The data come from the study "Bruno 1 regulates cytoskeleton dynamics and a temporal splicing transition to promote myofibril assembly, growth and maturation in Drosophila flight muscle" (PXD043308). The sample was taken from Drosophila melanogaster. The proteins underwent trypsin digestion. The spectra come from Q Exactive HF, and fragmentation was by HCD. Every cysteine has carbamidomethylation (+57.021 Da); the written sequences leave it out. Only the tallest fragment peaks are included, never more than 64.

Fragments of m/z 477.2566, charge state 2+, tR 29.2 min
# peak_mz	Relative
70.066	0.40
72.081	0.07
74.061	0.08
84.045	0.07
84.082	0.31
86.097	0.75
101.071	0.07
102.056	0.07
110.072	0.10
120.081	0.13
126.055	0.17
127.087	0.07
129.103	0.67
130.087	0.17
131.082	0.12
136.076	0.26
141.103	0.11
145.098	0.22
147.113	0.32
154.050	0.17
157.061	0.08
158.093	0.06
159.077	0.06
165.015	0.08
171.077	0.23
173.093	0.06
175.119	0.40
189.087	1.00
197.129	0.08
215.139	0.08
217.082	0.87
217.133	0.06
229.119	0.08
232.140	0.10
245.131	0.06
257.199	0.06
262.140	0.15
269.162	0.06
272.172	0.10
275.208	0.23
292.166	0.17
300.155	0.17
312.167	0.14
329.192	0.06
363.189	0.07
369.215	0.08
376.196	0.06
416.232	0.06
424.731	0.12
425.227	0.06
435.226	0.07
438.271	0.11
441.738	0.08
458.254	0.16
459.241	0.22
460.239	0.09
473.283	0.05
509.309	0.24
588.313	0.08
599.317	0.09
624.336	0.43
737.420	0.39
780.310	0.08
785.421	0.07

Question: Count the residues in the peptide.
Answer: The peptide is 8 residues long.

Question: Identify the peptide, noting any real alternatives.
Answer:
1. SEIDAYKK (0.90)

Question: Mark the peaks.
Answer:
189.09: a2
217.08: b2
86.10: imm L/I
129.10: y1-H2O
624.34: y5
737.42: y6
147.11: y1
84.08: imm K-NH3
136.08: imm Y
509.31: y4
275.21: y2
130.09: y1-NH3
300.16: int. IDA
292.17: int. YK
424.73: y7-H2O^2
438.27: y3
369.22: y6^2
229.12: int. ID
84.05: imm E-H2O
102.06: imm E
425.23: y7-NH3^2
257.20: y2-H2O

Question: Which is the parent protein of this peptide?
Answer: ATP synthase subunit d, mitochondrial (ATPsynD, Q24251), residues 99 to 106 (other genes whose proteins hold it: 1).

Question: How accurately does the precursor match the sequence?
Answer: A theoretical m/z of 477.2506 puts the error at +12.7 ppm.

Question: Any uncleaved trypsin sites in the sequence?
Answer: 1 left uncut: after K7.